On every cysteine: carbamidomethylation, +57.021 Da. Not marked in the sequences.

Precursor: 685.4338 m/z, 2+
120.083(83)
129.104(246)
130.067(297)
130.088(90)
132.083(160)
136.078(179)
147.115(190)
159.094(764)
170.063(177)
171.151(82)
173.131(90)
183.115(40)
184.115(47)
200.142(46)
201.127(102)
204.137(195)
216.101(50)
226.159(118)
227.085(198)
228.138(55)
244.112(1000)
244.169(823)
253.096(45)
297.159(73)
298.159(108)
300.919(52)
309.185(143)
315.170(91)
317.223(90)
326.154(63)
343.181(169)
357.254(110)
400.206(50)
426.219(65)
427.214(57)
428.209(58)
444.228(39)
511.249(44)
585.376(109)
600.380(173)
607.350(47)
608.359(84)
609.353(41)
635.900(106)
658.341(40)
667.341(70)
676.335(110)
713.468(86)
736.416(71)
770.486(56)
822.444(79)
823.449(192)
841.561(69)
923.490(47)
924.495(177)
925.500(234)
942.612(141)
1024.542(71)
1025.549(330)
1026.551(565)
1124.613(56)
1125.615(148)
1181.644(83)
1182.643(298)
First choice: VTNLTKLPSVLGK
Confidence in the match: weak, 50%
Other candidates: VTNITKLPSVLGK (weak, 50%)
The I/L forms fit the peaks equally well.
Observed mass: 1368.853 Da
What each peak is, taking the likeliest candidate: [(147.115, "y1"), (204.137, "y2"), (317.223, "y3"), (600.380, "y6"), (713.468, "y7"), (841.561, "y8"), (942.612, "y9"), (585.376, "y11++"), (635.900, "y12++"), (201.127, "b2"), (315.170, "b3"), (770.486, "b7"), (129.104, "y1-H2O"), (130.088, "y1-NH3"), (183.115, "b2-H2O"), (297.159, "b3-H2O"), (173.131, "a2")]
Apparently also in the isolation window: WGVTTSQSYLPK, 2+, precursor 683.86. Ions: b2 244.112, y2 244.169, b3 343.181, y3 357.254, b4 444.228, y5 607.350, y7 822.444, y9 1024.542

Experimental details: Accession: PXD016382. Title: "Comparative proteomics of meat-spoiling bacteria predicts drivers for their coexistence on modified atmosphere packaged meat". The sample: material: bacterial cells; medium: meat simulation medium; time: exponential growth phase. The proteins had been digested by trypsin. Mass spectrometer Q Exactive HF-X, fragmentation HCD.